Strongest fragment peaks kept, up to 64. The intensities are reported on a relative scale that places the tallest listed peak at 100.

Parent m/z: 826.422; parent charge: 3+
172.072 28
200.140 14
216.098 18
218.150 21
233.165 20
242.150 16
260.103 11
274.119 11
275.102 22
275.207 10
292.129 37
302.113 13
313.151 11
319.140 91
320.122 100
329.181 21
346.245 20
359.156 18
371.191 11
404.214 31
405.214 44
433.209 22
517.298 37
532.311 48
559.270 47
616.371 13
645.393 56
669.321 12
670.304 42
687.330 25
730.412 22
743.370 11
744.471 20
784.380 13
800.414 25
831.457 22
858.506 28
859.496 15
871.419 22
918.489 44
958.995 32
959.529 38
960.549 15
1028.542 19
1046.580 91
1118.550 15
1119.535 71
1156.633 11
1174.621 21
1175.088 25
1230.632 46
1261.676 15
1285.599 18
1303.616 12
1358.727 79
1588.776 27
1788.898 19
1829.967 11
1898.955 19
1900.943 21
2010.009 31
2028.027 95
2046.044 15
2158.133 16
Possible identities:
  N(deam)GFIQSLKDDPSQSTNVLGEAKK - favoured, 70%
  anything else - outside chance, 30%
Precursor neutral mass: 2476.244 Da
Explained peaks:
200.140 internal AK
216.098 internal QS
242.150 internal IQ
275.207 y2
292.129 a3
302.113 b3-H2O
313.151 internal PSQ
320.122 b3
329.181 internal IQS
346.245 y3
359.156 internal KDD
371.191 internal LGEA
405.214 a4
433.209 b4
532.311 y5
645.393 y6
743.370 b7-H2O
744.471 y7
858.506 y8
958.995 y18(2+)
1046.580 y10
1119.535 b10
1156.633 y11-H2O
1261.676 y12
1285.599 b12-H2O
1303.616 b12
1358.727 y13
1588.776 y15
1829.967 y17
1898.955 y18-H2O
2028.027 y19-NH3
2158.133 y20

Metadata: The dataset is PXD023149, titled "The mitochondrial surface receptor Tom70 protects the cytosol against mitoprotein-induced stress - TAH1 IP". The specimen is from Saccharomyces cerevisiae. Recorded for this sample: material: cell lysate; extract: GFP-Trap immunoprecipitate. Digestion enzyme: trypsin. The mass spectrometer used for acquisition was Q Exactive HF. Where isotope peaks gave a fragment's charge, it was converted to its singly charged m/z.